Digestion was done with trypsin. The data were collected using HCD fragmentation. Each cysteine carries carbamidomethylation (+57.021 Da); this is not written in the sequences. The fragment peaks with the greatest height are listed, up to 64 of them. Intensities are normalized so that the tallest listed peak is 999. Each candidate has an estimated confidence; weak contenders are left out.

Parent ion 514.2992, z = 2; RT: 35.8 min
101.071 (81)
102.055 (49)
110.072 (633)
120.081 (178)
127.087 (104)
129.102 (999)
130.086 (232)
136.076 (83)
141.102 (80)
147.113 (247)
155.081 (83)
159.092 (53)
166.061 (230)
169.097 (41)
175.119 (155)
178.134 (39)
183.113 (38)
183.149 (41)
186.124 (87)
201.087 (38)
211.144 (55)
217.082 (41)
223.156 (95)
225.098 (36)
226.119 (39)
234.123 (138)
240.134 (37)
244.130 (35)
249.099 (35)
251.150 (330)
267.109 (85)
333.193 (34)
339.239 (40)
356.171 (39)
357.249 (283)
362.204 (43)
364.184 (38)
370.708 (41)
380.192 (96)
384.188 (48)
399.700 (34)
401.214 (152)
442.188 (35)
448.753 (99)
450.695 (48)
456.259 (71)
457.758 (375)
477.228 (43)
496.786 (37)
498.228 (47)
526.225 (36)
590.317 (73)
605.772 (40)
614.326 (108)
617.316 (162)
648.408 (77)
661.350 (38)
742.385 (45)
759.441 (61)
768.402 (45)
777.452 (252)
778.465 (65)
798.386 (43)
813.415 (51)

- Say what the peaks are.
  147.113  y_1 +K
357.249  y_3 +PL
648.408  y_5 +YK
777.452  y_6 +E
457.758  y_7²⁺ +H
251.150  b_2 +IH
380.192  b_3 +E
768.402  b_6 +YKP
129.102  y_1-H2O
130.086  y_1-NH3
339.239  y_3-H2O
759.441  y_6-H2O
448.753  y_7-H2O²⁺
223.156  a_2
183.149  int(PL-CO)
211.144  int(PL)
249.099  int(HE-H2O)
267.109  int(HE)
102.055  immonium E
110.072  immonium H
136.076  immonium Y

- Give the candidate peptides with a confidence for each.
  - IHEYKPLK (prob. 99%)